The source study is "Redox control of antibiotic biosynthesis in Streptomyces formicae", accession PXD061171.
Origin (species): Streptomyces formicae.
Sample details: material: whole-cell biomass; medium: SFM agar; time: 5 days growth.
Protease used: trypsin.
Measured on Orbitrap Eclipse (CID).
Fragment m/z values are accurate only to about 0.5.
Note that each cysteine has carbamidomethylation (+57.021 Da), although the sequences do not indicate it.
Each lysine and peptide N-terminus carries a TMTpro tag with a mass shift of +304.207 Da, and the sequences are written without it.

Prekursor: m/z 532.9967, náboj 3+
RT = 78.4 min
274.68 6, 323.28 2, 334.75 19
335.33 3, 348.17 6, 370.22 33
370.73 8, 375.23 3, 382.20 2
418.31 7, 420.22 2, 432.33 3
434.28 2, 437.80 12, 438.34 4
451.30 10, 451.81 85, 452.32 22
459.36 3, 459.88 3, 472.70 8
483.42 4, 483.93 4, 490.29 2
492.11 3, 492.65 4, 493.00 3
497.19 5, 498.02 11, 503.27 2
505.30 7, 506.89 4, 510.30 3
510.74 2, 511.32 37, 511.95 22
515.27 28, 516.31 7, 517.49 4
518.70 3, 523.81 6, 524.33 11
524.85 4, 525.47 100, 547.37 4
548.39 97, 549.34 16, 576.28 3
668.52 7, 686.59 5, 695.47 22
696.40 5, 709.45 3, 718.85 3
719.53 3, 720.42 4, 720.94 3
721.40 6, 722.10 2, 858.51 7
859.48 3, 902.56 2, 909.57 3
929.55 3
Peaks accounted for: y1 +K 451.30, y2 +P 548.39, y3 +F 695.47, y4 +Y 858.51, y5 +A 929.55, b1 +L 418.31, b3 +LH 668.52, b3(2+) 334.75, b4(2+) +A 370.22, b5 +Y 902.56, b5(2+) 451.81, b6(2+) +F 525.47, y1-NH3 434.28, y2+i 549.34, y3+i 696.40, y4+i 859.48
Candidates:
1. LLHAYFPK, 99%
Chemical formula: C66[13C]14H123N13[15N]4O16
Share of listed intensity explained: 58%
Backbone bonds with an ion: 6 of 7
Precursor neutral mass: 1595.968 Da
Stretches of unproven order: L2-H3